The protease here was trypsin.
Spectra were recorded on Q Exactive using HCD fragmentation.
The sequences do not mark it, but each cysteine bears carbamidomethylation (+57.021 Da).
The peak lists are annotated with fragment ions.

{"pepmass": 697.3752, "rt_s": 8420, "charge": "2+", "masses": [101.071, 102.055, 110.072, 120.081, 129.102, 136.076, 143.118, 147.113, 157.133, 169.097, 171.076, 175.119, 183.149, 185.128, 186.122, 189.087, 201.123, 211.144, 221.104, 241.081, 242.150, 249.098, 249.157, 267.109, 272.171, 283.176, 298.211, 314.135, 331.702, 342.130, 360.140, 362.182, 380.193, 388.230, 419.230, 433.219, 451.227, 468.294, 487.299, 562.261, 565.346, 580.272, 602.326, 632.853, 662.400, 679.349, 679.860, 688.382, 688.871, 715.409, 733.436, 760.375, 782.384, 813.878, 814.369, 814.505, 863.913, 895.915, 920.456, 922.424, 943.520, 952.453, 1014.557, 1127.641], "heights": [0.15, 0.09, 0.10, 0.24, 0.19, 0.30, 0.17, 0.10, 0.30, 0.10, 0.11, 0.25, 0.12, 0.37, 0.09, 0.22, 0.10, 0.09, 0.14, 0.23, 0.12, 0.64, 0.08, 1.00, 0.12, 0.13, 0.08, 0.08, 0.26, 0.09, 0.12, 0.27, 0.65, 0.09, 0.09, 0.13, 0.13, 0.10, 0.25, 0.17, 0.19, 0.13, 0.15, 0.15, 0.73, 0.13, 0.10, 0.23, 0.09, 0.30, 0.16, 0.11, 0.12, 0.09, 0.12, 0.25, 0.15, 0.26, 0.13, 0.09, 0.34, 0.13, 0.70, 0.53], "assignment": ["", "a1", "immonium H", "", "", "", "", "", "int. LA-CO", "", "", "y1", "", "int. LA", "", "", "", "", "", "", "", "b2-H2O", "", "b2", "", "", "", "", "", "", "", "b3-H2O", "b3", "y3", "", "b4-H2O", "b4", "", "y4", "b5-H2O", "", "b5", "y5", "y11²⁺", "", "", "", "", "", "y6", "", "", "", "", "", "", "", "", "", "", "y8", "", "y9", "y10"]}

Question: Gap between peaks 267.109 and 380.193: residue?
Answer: Gap 113.084: leucine or isoleucine (L/I), residue mass 113.084.

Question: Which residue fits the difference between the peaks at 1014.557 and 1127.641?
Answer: Gap of 113.084 observed, consistent with residue mass 113.084 for leucine or isoleucine (L/I).

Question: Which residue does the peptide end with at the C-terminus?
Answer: Arginine, symbol R.

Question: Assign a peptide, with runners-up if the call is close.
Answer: EHLAEVLDVVNR
Certainty: 0.99

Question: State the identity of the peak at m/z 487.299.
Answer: Peak at m/z 487.299, assigned y4: the last 4 residues (VVNR), charge 1+.

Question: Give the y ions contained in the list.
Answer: y1, y3, y4, y5, y6, y8, y9, y10 and y11.

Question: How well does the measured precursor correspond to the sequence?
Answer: From the calculated m/z, 697.3753, an error of -0.2 ppm follows.